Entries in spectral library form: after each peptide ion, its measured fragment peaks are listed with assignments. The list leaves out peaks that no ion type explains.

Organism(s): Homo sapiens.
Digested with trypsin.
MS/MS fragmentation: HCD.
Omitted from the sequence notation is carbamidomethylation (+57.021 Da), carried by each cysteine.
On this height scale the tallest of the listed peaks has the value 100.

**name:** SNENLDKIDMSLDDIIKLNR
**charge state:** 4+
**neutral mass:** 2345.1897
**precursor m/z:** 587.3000
idx,mass/charge,abundance,Ion
1,102.055,91.74,imm. E
2,104.053,38.85,imm. M
3,158.092,9.79,y1-NH3+
4,175.119,100.00,y1+
5,185.055,42.68,b2-NH3+
6,202.082,50.00,b2+
7,289.161,15.91,y2+
8,402.247,42.24,y3+
9,436.272,15.94,y7++
10,493.786,15.09,y8++
11,530.341,76.49,y4+
12,593.839,21.93,y10++
13,643.424,74.95,y5+
14,716.872,16.33,y12++
15,756.508,20.80,y6+
16,871.542,30.34,y7+
17,986.564,39.59,y8+
18,1186.677,17.49,y10+
Match confidence: probable, 90%